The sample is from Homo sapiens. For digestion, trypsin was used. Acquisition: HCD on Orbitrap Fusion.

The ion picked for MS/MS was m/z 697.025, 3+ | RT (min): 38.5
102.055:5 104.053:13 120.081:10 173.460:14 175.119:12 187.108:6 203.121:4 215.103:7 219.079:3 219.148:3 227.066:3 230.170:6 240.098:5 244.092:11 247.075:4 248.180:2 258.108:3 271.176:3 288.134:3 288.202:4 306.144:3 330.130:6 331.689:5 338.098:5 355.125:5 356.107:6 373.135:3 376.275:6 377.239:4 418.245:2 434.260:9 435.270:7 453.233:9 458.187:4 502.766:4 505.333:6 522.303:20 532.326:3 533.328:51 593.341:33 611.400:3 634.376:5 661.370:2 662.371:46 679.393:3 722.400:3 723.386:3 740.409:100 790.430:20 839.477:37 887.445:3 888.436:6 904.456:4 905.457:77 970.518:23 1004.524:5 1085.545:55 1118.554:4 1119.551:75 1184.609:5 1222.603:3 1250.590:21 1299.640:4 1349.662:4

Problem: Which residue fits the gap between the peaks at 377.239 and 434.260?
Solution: The gap comes to 57.021. The residue that fits is glycine (G), residue mass 57.021.

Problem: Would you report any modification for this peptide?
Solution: Yes, this peptide carries a TMT 6/10/11-plex tag on the N-terminus.

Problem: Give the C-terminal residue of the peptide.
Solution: Residue: arginine (R).

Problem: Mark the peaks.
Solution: 175.119 -> y(1), 288.202 -> y(2), 435.270 -> y(3), 522.303 -> y(4), 593.341 -> y(5), 740.409 -> y(6), 839.477 -> y(7), 970.518 -> y(8), 1085.545 -> y(9), 1184.609 -> y(10), 1299.640 -> y(11), 377.239 -> b(1), 434.260 -> b(2), 533.328 -> b(3), 662.371 -> b(4), 790.430 -> b(5), 905.457 -> b(6), 1004.524 -> b(7), 1119.551 -> b(8), 1250.590 -> b(9), 1349.662 -> b(10), 271.176 -> y(2)-NH3, 418.245 -> y(3)-NH3, 722.400 -> y(6)-H2O, 723.386 -> y(6)-NH3, 887.445 -> b(6)-H2O, 888.436 -> b(6)-NH3, 505.333 -> a(3), 634.376 -> a(4), 1222.603 -> a(9), 187.108 -> int DV-CO, 215.103 -> int DV, 219.079 -> int DM-CO, 240.098 -> int EQ-H2O, 244.092 -> int QD, 247.075 -> int DM, 258.108 -> int EQ, 288.134 -> int FAS-H2O, 306.144 -> int FAS, 330.130 -> int DVD, 355.125 -> int EQD-H2O, 373.135 -> int EQD, 458.187 -> int QDVD, 102.055 -> immonium E, 104.053 -> immonium M, 120.081 -> immonium F, 230.170 -> tag ion

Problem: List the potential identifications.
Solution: (+229.16)-FGVEQDVDMVFASFIR
Assignment confidence: 99%

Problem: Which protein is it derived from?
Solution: Pyruvate kinase PKM (PKM, P14618), residues 231 to 246.

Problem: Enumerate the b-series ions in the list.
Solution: b1, b2, b3, b4, b5, b6, b7, b8, b9 and b10.

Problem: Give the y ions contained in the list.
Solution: y1, y2, y3, y4, y5, y6, y7, y8, y9, y10 and y11.